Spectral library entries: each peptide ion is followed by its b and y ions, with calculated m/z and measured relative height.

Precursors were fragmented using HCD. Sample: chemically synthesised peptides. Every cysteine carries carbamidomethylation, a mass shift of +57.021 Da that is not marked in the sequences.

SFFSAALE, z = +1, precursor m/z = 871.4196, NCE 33
m=148.06 i=110 <y1>
m=235.11 i=999 <b2>
m=261.14 i=140 <y2>
m=382.18 i=460 <b3>
m=469.21 i=160 <b4>
m=490.25 i=120 <y5>
m=540.25 i=170 <b5>
m=611.28 i=350 <b6>
m=724.37 i=80 <b7>

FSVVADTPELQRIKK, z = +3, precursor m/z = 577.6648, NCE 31
m=147.11 i=376 <y1>
m=235.11 i=363 <b2>
m=275.21 i=104 <y2>
m=334.18 i=104 <b3>
m=506.32 i=298 <y8++>
m=544.39 i=52 <y4>
m=556.84 i=493 <y9++>
m=614.36 i=298 <y10++>
m=649.88 i=869 <y11++>
m=699.41 i=999 <y12++>
m=748.94 i=441 <y13++>
m=785.54 i=39 <y6>
m=792.46 i=415 <y14++>
m=1011.63 i=234 <y8>
m=1112.68 i=52 <y9>
m=1227.71 i=39 <y10>
m=1298.74 i=39 <y11>

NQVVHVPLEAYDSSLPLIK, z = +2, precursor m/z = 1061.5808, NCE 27
m=147.11 i=20 <y1>
m=243.11 i=120 <b2>
m=260.20 i=40 <y2>
m=342.18 i=170 <b3>
m=441.25 i=100 <b4>
m=470.33 i=320 <y4>
m=578.30 i=370 <b5>
m=677.37 i=849 <b6>
m=683.34 i=20 <b12++>
m=757.48 i=90 <y7>
m=841.46 i=90 <y15++>
m=872.51 i=20 <y8>
m=875.44 i=20 <b16++>
m=891.00 i=30 <y16++>
m=931.99 i=30 <b17++>
m=940.53 i=50 <y17++>
m=988.53 i=30 <b18++>
m=1016.55 i=20 <b9>
m=1035.57 i=30 <y9>
m=1087.59 i=30 <b10>
m=1106.61 i=50 <y10>
m=1235.65 i=30 <y11>
m=1250.65 i=20 <b11>
m=1365.68 i=60 <b12>
m=1445.79 i=999 <y13>
m=1544.86 i=150 <y14>
m=1652.83 i=130 <b15>
m=1681.92 i=130 <y15>
m=1780.98 i=30 <y16>

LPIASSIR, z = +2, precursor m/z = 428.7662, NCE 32
m=175.12 i=60 <y1>
m=211.14 i=230 <b2>
m=288.20 i=10 <y2>
m=324.23 i=10 <b3>
m=372.22 i=350 <y7++>
m=375.24 i=30 <y3>
m=395.27 i=10 <b4>
m=462.27 i=180 <y4>
m=533.30 i=999 <y5>
m=646.39 i=599 <y6>
m=743.44 i=260 <y7>

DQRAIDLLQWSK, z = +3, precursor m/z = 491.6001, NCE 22
m=147.11 i=50 <y1>
m=200.60 i=10 <b3++>
m=234.14 i=90 <y2>
m=236.12 i=60 <b4++>
m=244.09 i=50 <b2>
m=274.64 i=70 <y4++>
m=292.66 i=80 <b5++>
m=331.19 i=200 <y5++>
m=350.17 i=350 <b6++>
m=387.73 i=140 <y6++>
m=400.19 i=30 <b3>
m=406.72 i=340 <b7++>
m=420.22 i=290 <y3>
m=445.24 i=60 <y7++>
m=463.26 i=160 <b8++>
m=471.23 i=240 <b4>
m=527.29 i=40 <b9++>
m=548.28 i=999 <y4>
m=584.32 i=230 <b5>
m=615.35 i=120 <y10++>
m=620.33 i=30 <b10++>
m=661.37 i=769 <y5>
m=699.34 i=709 <b6>
m=774.45 i=210 <y6>
m=812.43 i=759 <b7>
m=889.48 i=350 <y7>
m=925.51 i=80 <b8>
m=1053.57 i=30 <b9>

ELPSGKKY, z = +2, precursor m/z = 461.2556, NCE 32
m=182.08 i=90 <y1>
m=243.13 i=120 <b2>
m=291.67 i=10 <y5++>
m=310.18 i=150 <y2>
m=340.19 i=999 <b3>
m=396.73 i=40 <y7++>
m=438.27 i=40 <y3>
m=495.29 i=110 <y4>
m=582.32 i=380 <y5>
m=679.38 i=809 <y6>
m=740.43 i=30 <b7>

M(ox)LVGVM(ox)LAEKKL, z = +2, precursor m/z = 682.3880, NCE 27
m=260.20 i=340 <y2>
m=261.13 i=959 <b2>
m=360.20 i=999 <b3>
m=388.29 i=320 <y3>
m=417.22 i=120 <b4>
m=502.79 i=70 <y9++>
m=516.29 i=120 <b5>
m=517.33 i=130 <y4>
m=552.33 i=320 <y10++>
m=588.37 i=120 <y5>
m=608.87 i=50 <y11++>
m=616.84 i=250 <b11++>
m=663.32 i=70 <b6>
m=701.46 i=110 <y6>
m=776.40 i=50 <b7>
m=847.44 i=50 <b8>
m=848.49 i=230 <y7>
m=947.56 i=90 <y8>
m=976.48 i=90 <b9>
m=1004.58 i=849 <y9>
m=1103.65 i=509 <y10>
m=1216.73 i=40 <y11>